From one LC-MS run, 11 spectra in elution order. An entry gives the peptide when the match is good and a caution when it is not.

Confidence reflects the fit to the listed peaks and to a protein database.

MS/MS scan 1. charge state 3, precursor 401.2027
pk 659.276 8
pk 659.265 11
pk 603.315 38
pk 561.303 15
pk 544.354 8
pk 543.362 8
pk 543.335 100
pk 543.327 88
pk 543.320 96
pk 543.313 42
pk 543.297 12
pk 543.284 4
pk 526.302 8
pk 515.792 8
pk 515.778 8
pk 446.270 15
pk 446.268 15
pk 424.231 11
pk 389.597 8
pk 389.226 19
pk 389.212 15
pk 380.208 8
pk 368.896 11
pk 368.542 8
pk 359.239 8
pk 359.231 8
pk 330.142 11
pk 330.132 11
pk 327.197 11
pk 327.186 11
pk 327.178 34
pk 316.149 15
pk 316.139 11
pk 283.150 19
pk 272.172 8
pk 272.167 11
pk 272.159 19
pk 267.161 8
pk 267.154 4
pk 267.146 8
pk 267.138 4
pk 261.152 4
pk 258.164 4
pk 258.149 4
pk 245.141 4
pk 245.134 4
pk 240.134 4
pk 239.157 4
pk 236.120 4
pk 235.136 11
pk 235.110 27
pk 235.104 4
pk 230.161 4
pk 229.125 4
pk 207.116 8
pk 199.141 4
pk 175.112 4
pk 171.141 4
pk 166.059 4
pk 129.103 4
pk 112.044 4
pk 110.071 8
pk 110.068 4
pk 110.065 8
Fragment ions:
y3: 359.239
y4: 446.270
y5: 543.327
y5++: 272.167
y7++: 389.226
b5: 659.265
b5++: 330.132
y5-NH3: 526.302
b3-H3PO4: 327.178
b4-H3PO4: 424.231
a2: 230.161
precursor-H3PO4+++: 368.542
int. SIA: 272.159
immonium H: 110.071
Peptide call: RTS(+79.97)PHPSIAR
Estimated probability: 0.90
Could also be: RT(+79.97)SPHPSIAR (0.05)
Mods: phosphorylation on S3; Elemental formula: C47H81N18O17P; Stretches of unproven order: R1-S3, P4-H5, I8-R10

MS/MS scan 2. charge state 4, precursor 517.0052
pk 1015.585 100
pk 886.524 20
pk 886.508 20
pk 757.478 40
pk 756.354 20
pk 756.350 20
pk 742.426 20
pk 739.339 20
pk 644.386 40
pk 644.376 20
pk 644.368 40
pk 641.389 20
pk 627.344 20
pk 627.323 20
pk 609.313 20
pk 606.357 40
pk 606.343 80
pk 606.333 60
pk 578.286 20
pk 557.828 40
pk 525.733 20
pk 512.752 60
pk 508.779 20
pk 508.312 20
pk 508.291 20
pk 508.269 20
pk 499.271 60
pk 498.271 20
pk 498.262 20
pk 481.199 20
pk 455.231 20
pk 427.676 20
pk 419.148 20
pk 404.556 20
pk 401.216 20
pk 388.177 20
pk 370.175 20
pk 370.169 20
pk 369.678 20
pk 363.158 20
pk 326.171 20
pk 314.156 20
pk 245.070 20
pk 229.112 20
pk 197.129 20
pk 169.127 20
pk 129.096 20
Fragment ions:
y7: 644.376
y9: 886.508
y10++: 508.269
y12++: 606.333
y12+++: 404.556
b7++: 427.676
b9++: 525.733
y5-H2O: 401.216
y6-H2O: 498.271
y7-NH3: 627.344
y10-H2O++: 499.271
b6-H3PO4++: 314.156
b7-H3PO4: 756.354
b7-NH3++: 419.148
precursor-NH3++++: 512.752
int. EPV: 326.171
int. PSGGA: 370.175
Peptide call: KKDS(+79.97)ADEPVEEIKPSGGAK
Estimated probability: 0.90
Mods: phosphorylation on S4; Elemental formula: C84H142N23O35P; Stretches of unproven order: K1-E7, P8-V9, E11-I12, K13-K19

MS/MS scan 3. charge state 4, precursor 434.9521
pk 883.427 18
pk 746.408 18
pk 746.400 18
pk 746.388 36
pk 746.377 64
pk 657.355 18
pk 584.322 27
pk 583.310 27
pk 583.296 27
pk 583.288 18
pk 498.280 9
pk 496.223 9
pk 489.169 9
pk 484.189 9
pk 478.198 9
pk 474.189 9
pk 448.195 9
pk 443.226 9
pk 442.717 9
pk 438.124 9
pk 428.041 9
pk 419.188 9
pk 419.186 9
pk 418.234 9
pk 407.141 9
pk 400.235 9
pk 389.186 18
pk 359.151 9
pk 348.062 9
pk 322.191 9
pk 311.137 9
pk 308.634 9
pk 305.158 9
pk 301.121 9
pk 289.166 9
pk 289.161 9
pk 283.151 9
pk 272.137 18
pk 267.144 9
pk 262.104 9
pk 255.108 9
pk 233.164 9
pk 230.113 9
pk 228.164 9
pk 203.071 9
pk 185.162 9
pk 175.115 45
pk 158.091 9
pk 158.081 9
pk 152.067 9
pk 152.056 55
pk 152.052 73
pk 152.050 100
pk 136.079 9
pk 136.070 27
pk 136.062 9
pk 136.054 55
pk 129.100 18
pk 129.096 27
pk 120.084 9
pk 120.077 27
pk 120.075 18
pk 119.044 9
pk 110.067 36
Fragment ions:
y2: 289.161
y4: 583.296
y5: 746.377
y6: 883.427
b7++: 359.151
b9++: 496.223
y1-NH3: 158.091
y2-NH3: 272.137
immonium F: 120.084
immonium Y: 136.079
Peptide call: VKDDDSGHHYFFNR
Estimated probability: 0.90
Mods: none; Elemental formula: C77H105N23O24; Stretches of unproven order: V1-G7, N13-R14

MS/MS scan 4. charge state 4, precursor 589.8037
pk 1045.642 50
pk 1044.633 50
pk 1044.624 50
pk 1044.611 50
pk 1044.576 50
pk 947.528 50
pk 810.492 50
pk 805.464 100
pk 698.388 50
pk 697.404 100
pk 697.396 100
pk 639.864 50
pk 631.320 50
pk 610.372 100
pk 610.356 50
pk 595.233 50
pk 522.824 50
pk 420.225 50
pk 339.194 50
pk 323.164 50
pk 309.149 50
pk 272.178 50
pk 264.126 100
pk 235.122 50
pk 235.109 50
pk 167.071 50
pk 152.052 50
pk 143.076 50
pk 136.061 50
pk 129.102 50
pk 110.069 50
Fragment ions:
y2: 272.178
y5: 610.372
y6: 697.396
y7: 810.492
y9: 1044.611
y11++: 639.864
immonium H: 110.069
Peptide call: AAS(+79.97)PPATAPPHPHPHLSPLQPR
Estimated probability: 0.70
Could also be: AASPPAT(+79.97)APPHPHPHLSPLQPR (0.20)

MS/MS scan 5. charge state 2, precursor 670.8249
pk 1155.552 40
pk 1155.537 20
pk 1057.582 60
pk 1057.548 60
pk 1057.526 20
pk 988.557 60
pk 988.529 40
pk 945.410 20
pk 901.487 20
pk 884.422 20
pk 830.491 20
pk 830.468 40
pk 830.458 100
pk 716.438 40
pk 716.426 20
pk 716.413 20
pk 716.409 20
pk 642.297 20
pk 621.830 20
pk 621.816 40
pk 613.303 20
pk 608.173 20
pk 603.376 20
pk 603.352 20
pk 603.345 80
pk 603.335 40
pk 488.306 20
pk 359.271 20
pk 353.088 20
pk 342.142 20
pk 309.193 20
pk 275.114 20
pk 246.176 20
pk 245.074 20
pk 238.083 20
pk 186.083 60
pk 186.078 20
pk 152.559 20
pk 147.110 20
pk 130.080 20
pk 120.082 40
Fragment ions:
y1: 147.110
y3: 359.271
y4: 488.306
y5: 603.335
y6: 716.413
y7: 830.458
y8: 901.487
y9: 988.529
y10: 1155.537
y11++: 642.297
b3: 353.088
y10-H3PO4: 1057.548
b4-H3PO4: 342.142
b6-NH3: 608.173
precursor-H3PO4++: 621.816
Peptide call: GQS(+79.97)SANLDELVK
Estimated probability: 0.90
Mods: phosphorylation on S3; Elemental formula: C52H90N15O24P; Stretches of unproven order: L10-V11

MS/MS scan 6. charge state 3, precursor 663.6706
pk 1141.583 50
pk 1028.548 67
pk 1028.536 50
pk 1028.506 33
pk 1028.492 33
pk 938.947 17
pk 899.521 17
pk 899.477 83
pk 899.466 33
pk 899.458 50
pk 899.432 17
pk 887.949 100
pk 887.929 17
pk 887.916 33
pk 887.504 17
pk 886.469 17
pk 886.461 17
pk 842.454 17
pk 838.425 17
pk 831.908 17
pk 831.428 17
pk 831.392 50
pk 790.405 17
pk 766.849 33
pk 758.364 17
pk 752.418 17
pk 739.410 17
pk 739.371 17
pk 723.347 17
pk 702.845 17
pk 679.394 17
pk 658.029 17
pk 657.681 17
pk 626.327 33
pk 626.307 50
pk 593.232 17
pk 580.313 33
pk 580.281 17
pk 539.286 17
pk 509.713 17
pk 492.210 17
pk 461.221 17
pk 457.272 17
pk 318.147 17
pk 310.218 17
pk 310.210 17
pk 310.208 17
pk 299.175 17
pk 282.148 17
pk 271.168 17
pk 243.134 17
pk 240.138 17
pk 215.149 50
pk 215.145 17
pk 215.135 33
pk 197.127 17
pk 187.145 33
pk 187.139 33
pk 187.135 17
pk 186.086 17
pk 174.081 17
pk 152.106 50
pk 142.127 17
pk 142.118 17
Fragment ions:
y5: 539.286
y6: 626.307
y7: 739.410
y8: 886.469
y12++: 702.845
y13++: 766.849
y14++: 831.392
y15++: 887.929
b2: 215.135
b4: 457.272
y13-NH3++: 758.364
b2-H2O: 197.127
b3-H2O: 310.210
a2: 187.145
Peptide call: LTLEQAM(+15.99)YHFISGYTAK
Estimated probability: 0.99
Mods: oxidation on M7; Elemental formula: C91H137N21O27S; Stretches of unproven order: L1-T2, A6-H9, G13-K17

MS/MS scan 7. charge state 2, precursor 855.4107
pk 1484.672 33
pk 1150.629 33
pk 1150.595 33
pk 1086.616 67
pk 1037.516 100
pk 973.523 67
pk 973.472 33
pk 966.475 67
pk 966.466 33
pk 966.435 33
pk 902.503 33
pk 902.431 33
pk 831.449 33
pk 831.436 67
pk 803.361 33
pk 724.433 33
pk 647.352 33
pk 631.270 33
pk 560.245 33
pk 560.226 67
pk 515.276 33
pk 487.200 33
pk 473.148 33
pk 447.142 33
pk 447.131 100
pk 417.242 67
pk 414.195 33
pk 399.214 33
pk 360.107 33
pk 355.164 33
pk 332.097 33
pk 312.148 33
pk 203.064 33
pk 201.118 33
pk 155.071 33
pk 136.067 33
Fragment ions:
y3: 417.242
y8: 966.466
y10: 1150.595
b2: 203.064
b4: 447.131
b5: 560.226
y14-NH3++: 803.361
Peptide call: SDEDIIAATM(+15.99)TELER
Estimated probability: 0.90
Mods: oxidation on M10; Elemental formula: C69H116N18O30S; Stretches of unproven order: S1-D2, E3-D4, I6-A7, A8-E12, L13-R15

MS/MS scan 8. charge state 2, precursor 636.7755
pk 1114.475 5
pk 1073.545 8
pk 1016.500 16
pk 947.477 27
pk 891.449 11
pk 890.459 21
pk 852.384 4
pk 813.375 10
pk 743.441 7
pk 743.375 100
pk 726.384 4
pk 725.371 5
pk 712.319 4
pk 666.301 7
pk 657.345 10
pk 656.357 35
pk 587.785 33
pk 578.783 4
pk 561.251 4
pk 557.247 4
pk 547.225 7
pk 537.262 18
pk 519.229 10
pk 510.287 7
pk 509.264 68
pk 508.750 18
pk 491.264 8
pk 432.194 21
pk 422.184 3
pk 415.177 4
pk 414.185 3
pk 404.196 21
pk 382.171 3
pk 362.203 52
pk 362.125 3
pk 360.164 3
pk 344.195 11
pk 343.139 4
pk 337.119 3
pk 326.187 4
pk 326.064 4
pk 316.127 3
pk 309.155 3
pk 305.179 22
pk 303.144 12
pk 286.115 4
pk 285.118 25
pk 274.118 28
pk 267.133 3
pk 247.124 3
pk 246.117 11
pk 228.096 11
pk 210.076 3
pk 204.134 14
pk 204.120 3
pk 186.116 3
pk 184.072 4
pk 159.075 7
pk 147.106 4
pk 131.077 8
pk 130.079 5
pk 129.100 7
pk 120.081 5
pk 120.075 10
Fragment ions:
y2: 204.134
y3: 305.179
y4: 362.203
y5: 509.264
y7: 743.375
y9: 947.477
y10: 1114.475
b2: 159.075
y4-H2O: 344.195
y5-H2O: 491.264
y7-H2O: 725.371
y10-H3PO4: 1016.500
y10-H3PO4++: 508.750
y11-H3PO4++: 537.262
b3-H3PO4: 228.096
b4-H3PO4: 285.118
b5-H3PO4: 432.194
b6-H3PO4: 519.229
b7-H3PO4: 666.301
precursor-H3PO4++: 587.785
immonium F: 120.081
Peptide call: TGS(+79.97)GFSFFGTGK
Estimated probability: 0.99
Mods: phosphorylation on S3; Elemental formula: C55H78N13O20P; Stretches of unproven order: T1-G2, G4-F5, S6-F7, G11-K12

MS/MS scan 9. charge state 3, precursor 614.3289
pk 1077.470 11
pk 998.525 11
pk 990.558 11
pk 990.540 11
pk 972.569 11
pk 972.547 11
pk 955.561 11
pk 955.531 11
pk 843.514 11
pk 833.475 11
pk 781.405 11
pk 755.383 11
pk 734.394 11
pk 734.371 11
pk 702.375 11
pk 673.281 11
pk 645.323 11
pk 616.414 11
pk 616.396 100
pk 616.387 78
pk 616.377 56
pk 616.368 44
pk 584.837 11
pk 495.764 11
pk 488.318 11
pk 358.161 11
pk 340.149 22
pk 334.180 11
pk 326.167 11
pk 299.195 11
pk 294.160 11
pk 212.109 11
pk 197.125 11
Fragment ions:
y4: 488.318
y6: 616.377
y9: 972.547
y11++: 584.837
b3: 358.161
b3-H2O: 340.149
Peptide call: EVELSDPVENIGATLVR
Estimated probability: 0.90
Mods: none; Elemental formula: C79H133N21O29; Stretches of unproven order: E1-E3, L4-D6, P7-V8, E9-I11, G12-A13, T14-R17

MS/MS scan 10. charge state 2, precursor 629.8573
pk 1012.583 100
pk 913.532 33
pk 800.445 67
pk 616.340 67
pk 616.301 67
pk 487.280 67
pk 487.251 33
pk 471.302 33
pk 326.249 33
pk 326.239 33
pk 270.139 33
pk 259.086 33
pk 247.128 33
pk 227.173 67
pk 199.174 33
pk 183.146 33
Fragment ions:
y2: 247.128
b2: 227.173
b3: 326.239
b9: 1012.583
int. PLFEE: 616.301
Peptide call: LLVAPLFEELD
Estimated probability: 0.90
Mods: none; Elemental formula: C60H95N11O18; Stretches of unproven order: A4-E9, L10-D11

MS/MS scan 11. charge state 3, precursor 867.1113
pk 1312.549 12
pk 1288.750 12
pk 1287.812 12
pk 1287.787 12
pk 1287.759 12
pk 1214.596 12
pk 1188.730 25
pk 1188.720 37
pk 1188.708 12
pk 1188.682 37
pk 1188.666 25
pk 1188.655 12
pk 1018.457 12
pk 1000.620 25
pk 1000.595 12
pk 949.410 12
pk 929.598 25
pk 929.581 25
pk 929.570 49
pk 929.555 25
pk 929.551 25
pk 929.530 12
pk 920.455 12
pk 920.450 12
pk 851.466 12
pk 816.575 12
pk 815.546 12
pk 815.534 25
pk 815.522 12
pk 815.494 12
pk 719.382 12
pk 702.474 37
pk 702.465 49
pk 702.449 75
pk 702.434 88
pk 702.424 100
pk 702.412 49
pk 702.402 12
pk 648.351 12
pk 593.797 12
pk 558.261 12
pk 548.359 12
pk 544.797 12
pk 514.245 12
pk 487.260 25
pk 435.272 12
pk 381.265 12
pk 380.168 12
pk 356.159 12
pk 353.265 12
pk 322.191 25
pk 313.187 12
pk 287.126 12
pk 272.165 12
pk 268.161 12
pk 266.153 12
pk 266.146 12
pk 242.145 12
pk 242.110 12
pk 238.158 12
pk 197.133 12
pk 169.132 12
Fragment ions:
y2: 322.191
y3: 435.272
y4: 548.359
y6: 702.434
y7: 815.522
y8: 929.555
y9: 1000.595
y11: 1188.666
y12: 1287.759
b3: 242.145
b4: 313.187
b12: 949.410
b15: 1312.549
Peptide call: AGLAGAGGS(+79.97)GGLS(+79.97)PVVSTANLPGLLFR
Estimated probability: 0.90
Mods: phosphorylation on S9 and phosphorylation on S13; Elemental formula: C108H181N31O39P2; Stretches of unproven order: A1-L3, G5-L12, S13-V15, S17-T18, P22-G23, F26-R27

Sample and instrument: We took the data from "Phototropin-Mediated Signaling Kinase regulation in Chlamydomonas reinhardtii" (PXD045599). This sample is of Chlamydomonas reinhardtii origin. Protease used: trypsin. The mass spectrometer used for acquisition was TripleTOF 5600.